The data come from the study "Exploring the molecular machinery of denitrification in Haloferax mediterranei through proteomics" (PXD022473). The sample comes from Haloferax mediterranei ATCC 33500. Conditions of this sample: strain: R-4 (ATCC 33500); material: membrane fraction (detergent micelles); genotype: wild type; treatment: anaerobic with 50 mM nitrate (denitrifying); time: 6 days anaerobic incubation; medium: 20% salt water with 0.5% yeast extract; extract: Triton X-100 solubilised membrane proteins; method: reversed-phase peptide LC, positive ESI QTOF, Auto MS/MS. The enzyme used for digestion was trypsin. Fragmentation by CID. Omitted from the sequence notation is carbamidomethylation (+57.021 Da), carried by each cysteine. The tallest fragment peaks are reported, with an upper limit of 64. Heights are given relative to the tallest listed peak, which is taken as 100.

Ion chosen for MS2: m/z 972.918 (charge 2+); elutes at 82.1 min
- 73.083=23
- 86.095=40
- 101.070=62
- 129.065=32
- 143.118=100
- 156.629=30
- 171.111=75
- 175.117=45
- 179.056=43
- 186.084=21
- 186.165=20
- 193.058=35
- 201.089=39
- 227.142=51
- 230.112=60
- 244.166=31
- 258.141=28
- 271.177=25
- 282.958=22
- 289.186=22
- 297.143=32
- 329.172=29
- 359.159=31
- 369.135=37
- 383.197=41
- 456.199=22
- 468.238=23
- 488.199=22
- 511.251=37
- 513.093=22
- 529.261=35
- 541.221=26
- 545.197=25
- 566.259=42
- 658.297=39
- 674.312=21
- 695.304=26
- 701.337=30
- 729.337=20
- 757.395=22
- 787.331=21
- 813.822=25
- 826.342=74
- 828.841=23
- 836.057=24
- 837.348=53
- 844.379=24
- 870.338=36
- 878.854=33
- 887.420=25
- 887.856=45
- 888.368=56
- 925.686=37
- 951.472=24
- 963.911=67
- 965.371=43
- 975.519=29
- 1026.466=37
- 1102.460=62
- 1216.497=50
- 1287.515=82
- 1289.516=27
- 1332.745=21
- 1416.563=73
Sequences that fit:
* GITQEEANEFMEDFER	99%
Molecular formula: C82H121N21O32S
Calculated monoisotopic mass: 1943.8207 Da
Explained intensity: 52%
Source protein: A-type ATP synthase subunit B (atpB, I3R1D2)
Protein positions: 188-203
Organism: Haloferax mediterranei
Specificity: one end was not made by the enzyme
Ion assignments:
- 73.083=23 = ?
- 86.095=40 = imm. L/I
- 101.070=62 = imm. Q
- 129.065=32 = ?
- 143.118=100 = a2
- 156.629=30 = ?
- 171.111=75 = b2
- 175.117=45 = y1
- 179.056=43 = ?
- 186.084=21 = ?
- 186.165=20 = ?
- 193.058=35 = ?
- 201.089=39 = ?
- 227.142=51 = ?
- 230.112=60 = internal-TQ
- 244.166=31 = a3
- 258.141=28 = ?
- 271.177=25 = ?
- 282.958=22 = ?
- 289.186=22 = ?
- 297.143=32 = ?
- 329.172=29 = ?
- 359.159=31 = ?
- 369.135=37 = ?
- 383.197=41 = b4-NH3
- 456.199=22 = ?
- 468.238=23 = ?
- 488.199=22 = internal-TQEE
- 511.251=37 = b5-H2O
- 513.093=22 = ?
- 529.261=35 = b5
- 541.221=26 = ?
- 545.197=25 = ?
- 566.259=42 = y4
- 658.297=39 = b6
- 674.312=21 = ?
- 695.304=26 = y5
- 701.337=30 = ?
- 729.337=20 = b7
- 757.395=22 = ?
- 787.331=21 = ?
- 813.822=25 = ?
- 826.342=74 = y6
- 828.841=23 = y13-NH3++
- 836.057=24 = ?
- 837.348=53 = y13++
- 844.379=24 = ?
- 870.338=36 = ?
- 878.854=33 = y14-H2O++
- 887.420=25 = ?
- 887.856=45 = y14++
- 888.368=56 = ?
- 925.686=37 = ?
- 951.472=24 = ?
- 963.911=67 = parent-H2O++
- 965.371=43 = ?
- 975.519=29 = ?
- 1026.466=37 = ?
- 1102.460=62 = y8
- 1216.497=50 = y9
- 1287.515=82 = y10
- 1289.516=27 = ?
- 1332.745=21 = ?
- 1416.563=73 = y11